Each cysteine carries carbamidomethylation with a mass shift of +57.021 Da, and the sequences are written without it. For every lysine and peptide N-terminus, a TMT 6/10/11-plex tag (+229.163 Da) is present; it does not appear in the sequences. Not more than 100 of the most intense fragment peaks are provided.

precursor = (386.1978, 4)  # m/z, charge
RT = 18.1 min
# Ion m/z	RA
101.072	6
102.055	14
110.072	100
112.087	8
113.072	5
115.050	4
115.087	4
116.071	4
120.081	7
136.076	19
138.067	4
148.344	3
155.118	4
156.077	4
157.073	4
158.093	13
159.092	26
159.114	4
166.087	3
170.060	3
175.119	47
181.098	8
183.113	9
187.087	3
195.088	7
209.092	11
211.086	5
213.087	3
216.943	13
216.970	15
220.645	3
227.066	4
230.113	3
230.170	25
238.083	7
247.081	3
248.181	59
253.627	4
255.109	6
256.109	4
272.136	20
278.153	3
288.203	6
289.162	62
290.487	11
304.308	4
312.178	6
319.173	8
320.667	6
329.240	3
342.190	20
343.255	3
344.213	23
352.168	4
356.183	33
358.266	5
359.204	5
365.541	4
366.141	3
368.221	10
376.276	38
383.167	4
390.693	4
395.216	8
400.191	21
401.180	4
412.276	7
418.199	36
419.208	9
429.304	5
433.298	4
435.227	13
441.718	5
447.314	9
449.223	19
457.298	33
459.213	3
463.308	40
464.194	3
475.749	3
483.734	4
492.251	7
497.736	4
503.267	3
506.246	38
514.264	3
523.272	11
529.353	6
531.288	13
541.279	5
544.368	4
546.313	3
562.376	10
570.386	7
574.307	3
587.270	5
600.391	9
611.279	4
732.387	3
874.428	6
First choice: HGESAWNLENR, probability 99%
PTMs: only the fixed ones | Molecular formula: C63[13C]4H101N20[15N]O21 | Error: +2.3 ppm | Matched intensity: 44% | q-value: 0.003 | Protein match: Phosphoglycerate mutase 1 (Pgam1, P25113) | Residues: 11-21 | Taxon: Rattus norvegicus | Measured neutral mass: 1540.762 Da
Fragment assignments: y1 (175.119); y2 (289.162); y3 (418.199); y4 (531.288); b4++ (320.667); b5++ (356.183); b6++ (449.223); b7++ (506.246); y1-NH3 (158.093); y2-NH3 (272.136); y3-H2O (400.191); y3-NH3 (401.180); y4-NH3 (514.264); b7-NH3++ (497.736); Imm-E (102.055); Imm-H (110.072); Imm-R-NH3 (112.087); Imm-W (159.092); cleaved tag (230.170)

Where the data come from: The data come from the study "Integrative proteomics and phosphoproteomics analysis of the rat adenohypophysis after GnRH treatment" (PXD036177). Material from Rattus norvegicus was analysed. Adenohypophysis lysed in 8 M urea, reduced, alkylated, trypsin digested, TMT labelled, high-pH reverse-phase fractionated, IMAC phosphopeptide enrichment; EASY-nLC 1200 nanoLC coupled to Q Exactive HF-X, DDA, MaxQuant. Conditions of this sample: material: adenohypophysis; multiplexed conditions: negative control and GnRH (gonadorelin) treated. The digestion used trypsin. Fragmentation mode: HCD.